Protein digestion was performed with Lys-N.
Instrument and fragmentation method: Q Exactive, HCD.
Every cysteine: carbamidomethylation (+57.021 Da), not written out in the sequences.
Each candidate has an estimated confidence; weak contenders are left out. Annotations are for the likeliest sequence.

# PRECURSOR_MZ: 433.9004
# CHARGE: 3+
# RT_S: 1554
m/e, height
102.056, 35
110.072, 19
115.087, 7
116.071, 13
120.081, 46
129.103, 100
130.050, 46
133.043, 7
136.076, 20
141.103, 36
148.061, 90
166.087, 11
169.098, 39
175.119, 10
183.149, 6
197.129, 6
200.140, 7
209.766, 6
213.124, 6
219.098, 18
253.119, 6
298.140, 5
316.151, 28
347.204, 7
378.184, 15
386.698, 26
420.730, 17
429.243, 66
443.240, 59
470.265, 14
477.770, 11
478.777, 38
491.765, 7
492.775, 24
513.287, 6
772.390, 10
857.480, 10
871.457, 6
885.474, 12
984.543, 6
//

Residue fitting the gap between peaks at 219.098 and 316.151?
The separation is 97.053, consistent with proline (P) at residue mass 97.053.

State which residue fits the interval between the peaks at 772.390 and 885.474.
The match is leucine or isoleucine (L/I): gap 113.084, residue mass 113.084.

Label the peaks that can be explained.
- y1 +E, 148.061
- y2 +A, 219.098
- y3 +P, 316.151
- b6, 772.390
- b6^2+, 386.698
- b7 +L, 885.474
- b7^2+, 443.240
- b8 +V, 984.543
- b8^2+, 492.775
- y1-H2O, 130.050
- y3-H2O, 298.140
- b6-NH3^2+, 378.184
- a7, 857.480
- imm E, 102.056
- imm C(cam), 133.043

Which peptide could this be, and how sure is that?
KNRVCNLVPAE, probability 99%